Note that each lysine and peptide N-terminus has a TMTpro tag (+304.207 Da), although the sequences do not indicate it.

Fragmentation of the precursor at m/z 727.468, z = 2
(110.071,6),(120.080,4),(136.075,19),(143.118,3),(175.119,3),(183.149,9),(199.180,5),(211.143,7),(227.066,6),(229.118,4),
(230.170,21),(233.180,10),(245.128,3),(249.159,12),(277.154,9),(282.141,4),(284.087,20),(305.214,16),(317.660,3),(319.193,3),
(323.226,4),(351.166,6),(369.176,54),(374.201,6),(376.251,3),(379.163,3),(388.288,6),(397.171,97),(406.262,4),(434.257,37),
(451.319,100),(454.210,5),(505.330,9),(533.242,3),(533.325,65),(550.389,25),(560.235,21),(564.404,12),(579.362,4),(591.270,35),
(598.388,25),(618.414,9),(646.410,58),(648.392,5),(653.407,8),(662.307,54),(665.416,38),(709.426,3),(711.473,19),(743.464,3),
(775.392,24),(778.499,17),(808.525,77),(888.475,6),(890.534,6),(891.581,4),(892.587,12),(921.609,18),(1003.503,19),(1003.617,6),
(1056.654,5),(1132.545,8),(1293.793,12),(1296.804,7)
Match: EVIPFLK
Confidence: low, 50%
Not ruled out: EVLPFIK [low, 50%]
Measured neutral mass: 1452.921 Da
Fragment assignments (top candidate):
mz,ion
120.08,F immonium
305.21,cleaved tag
406.26,a1
434.26,b1
451.32,y1
505.33,a2
533.33,b2
564.40,y2
618.41,a3
646.41,b3
711.47,y3
743.46,b4
808.53,y4
890.53,b5
921.61,y5
1003.62,b6

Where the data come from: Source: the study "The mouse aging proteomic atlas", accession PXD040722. Organism of origin: Mus musculus. Conditions of this sample: strain: C57BL/6J; genotype: wild type; mixed in run: ages 6, 15, 24 and 30 months. The digesting enzyme was trypsin. Instrument: Orbitrap Fusion Lumos.